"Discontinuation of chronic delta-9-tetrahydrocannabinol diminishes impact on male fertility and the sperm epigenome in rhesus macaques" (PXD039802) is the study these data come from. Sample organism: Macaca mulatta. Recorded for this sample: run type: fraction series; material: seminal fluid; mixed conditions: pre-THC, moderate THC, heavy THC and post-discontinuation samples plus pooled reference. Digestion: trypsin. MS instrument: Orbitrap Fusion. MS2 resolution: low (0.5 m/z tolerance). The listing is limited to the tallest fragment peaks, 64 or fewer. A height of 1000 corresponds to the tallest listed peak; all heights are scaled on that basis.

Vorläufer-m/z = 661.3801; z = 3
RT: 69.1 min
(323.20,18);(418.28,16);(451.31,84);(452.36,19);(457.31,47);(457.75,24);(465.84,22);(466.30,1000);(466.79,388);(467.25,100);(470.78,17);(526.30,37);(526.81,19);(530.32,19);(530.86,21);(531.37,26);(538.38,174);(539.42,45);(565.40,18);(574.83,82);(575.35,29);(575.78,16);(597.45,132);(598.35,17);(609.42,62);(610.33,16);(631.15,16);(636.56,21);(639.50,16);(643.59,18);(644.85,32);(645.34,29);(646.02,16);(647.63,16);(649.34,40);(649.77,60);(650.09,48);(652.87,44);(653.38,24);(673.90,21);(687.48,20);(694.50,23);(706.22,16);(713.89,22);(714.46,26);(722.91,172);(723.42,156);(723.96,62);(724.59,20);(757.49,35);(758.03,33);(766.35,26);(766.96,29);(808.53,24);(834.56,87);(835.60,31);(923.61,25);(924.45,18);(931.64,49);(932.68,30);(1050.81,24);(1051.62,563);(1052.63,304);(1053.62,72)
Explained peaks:
451.31: y1
538.38: y2
609.42: y3
834.56: y5
931.64: y6
466.30: y6++
644.85: y9++
531.37: b2
694.50: b3
808.53: b4
923.61: b5
1051.62: b6
526.30: b6++
574.83: b7++
687.48: b9++
722.91: b10++
452.36: y1 M+1
539.42: y2 M+1
610.33: y3 M+1
835.60: y5 M+1
924.45: b5 M+1
932.68: y6 M+1
1052.63: b6 M+1
Peptide matches: {"(tmtpro)-LLYNDQPPQASK(tmtpro)": 0.99}
Mods: a TMTpro tag on the N-terminus and a TMTpro tag on K12
Mass error: +2.8 ppm
Specificity: one end was not made by the enzyme